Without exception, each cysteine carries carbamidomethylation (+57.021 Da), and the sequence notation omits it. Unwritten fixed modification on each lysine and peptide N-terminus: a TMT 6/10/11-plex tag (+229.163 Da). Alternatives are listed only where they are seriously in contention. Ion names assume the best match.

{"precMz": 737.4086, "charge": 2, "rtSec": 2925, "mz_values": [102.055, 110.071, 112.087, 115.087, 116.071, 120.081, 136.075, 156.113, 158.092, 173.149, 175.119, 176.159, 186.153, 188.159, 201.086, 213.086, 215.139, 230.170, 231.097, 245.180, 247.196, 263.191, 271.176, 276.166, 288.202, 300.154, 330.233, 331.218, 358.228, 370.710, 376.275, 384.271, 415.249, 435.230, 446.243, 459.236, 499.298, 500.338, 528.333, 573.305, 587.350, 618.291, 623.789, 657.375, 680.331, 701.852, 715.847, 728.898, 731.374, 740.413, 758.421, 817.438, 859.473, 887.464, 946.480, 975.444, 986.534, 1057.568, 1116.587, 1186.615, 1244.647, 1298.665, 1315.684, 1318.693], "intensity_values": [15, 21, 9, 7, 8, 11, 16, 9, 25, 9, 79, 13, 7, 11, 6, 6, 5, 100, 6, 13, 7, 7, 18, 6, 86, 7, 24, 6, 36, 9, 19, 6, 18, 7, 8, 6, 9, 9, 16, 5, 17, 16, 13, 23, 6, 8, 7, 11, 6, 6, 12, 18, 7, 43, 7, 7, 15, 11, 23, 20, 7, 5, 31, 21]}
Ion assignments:
* 175.119 = y1
* 288.202 = y2
* 587.350 = y5
* 817.438 = y7
* 946.480 = y8
* 1116.587 = y10
* 358.228 = b1
* 415.249 = b2
* 528.333 = b3
* 657.375 = b4
* 758.421 = b5
* 887.464 = b6
* 986.534 = b7
* 1057.568 = b8
* 1186.615 = b9
* 158.092 = y1-NH3
* 271.176 = y2-NH3
* 740.413 = b5-H2O
* 330.233 = a1
* 500.338 = a3
* 859.473 = a6
* 728.898 = precursor-NH3²⁺
* 201.086 = internal-AE
* 213.086 = internal-ET-H2O
* 231.097 = internal-ET
* 300.154 = internal-GLE
* 102.055 = immonium E
* 112.087 = immonium R-NH3
* 230.170 = cleaved tag
Candidate sequences:
  QGLETEVAELR (99%)
Bond coverage: 10 of 10
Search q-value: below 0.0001
Taxon: Mus musculus
Observed mass: 1472.803 Da
Order not shown by the fragments: none

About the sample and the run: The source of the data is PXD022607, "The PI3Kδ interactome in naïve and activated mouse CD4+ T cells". The sample is from Mus musculus. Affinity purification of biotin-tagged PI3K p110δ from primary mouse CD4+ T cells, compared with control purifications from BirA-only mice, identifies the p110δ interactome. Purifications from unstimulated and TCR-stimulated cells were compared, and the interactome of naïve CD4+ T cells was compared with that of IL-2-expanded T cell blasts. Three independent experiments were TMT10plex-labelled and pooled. Sample conditions: material: CD4+ T cell blasts; extract: streptavidin affinity purification; mixed: p110δ-AviTag vs control pull-down, unstimulated vs TCR-stimulated. For digestion, trypsin was used. Fragmentation: HCD; instrument: Q Exactive Plus.